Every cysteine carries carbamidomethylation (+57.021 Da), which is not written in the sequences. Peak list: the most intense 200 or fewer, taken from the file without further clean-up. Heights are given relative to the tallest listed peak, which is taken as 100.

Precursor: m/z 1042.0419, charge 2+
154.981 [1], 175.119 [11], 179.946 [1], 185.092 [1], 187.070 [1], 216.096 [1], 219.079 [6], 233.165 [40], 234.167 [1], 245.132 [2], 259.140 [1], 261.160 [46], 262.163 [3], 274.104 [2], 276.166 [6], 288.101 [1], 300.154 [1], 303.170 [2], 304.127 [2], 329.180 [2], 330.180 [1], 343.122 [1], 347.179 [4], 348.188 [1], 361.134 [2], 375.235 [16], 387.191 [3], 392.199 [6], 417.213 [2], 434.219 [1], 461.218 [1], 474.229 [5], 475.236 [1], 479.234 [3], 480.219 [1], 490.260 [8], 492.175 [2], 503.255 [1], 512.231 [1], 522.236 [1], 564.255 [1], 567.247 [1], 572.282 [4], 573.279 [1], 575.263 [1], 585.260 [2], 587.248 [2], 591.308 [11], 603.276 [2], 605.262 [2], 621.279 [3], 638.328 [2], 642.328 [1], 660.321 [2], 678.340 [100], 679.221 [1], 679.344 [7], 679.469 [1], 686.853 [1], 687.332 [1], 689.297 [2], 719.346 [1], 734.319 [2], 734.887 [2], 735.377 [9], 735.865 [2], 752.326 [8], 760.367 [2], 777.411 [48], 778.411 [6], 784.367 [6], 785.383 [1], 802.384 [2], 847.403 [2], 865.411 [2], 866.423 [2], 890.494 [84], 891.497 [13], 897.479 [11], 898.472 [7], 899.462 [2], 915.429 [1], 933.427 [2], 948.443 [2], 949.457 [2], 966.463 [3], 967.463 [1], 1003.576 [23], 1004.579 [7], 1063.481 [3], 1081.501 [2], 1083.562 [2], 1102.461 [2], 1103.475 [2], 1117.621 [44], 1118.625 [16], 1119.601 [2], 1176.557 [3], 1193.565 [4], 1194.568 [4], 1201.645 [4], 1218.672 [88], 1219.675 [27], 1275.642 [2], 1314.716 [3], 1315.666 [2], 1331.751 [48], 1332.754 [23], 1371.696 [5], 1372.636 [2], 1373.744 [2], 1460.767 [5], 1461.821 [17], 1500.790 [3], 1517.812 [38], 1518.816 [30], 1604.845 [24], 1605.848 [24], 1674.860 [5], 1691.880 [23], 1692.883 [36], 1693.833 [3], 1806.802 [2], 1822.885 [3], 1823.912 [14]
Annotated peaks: 175.119 y1 +R | 276.166 y2 +T | 375.235 y3 +V | 490.260 y4 +D | 591.308 y5 +T | 678.340 y6 +S | 777.411 y7 +V | 890.494 y8 +L | 1003.576 y9 +I | 1117.621 y10 +N | 1218.672 y11 +T | 1331.751 y12 +L | 1517.812 y14 +GE | 1604.845 y15 +S | 1691.880 y16 +S | 261.160 b2 +FL | 392.199 b3 +M | 479.234 b4 +S | 752.326 b7 +SGE | 865.411 b8 +L | 966.463 b9 +T | 259.140 y2-NH3 | 660.321 y6-H2O | 1201.645 y11-NH3 | 1314.716 y12-NH3 | 1500.790 y14-NH3 | 1674.860 y16-NH3 | 461.218 b4-H2O | 734.319 b7-H2O | 847.403 b8-H2O | 948.443 b9-H2O | 1063.481 b10-NH3 | 1176.557 b11-NH3 | 233.165 a2 | 187.070 int GE | 216.096 int TN | 219.079 int MS | 245.132 int LM | 274.104 int SGE | 300.154 int GEL | 329.180 int LTN | 361.134 int SSGE | 234.167 a2+i | 262.163 b2+i | 679.344 y6+i | 778.411 y7+i | 891.497 y8+i | 967.463 b9+i | 1004.579 y9+i | 1118.625 y10+i | 1219.675 y11+i | 1332.754 y12+i | 1518.816 y14+i | 1605.848 y15+i | 1692.883 y16+i
Sequence: FLMSSGELTNILVSTDVTR 99%
Modifications: none | Molecular formula: C90H151N23O31S | Precursor mass error: +1.2 ppm | Cleavages seen: 16 of 18 | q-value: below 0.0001 | From protein: Rab GDP dissociation inhibitor (SMACR_01701, A0A8S9A132) | Measured neutral mass: 2082.069 Da | Order not shown by the fragments: F1-L2, G6-E7

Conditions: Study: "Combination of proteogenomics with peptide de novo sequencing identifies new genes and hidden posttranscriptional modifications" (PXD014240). Organism of origin: Sordaria macrospora. Sample conditions: strain: R19027 (wild type); genotype: wild type; genome: PRJNA391581; material: mycelium; time: 7 days; medium: BMM liquid medium; method: trypsin digestion, pH 8. enzyme=trypsin.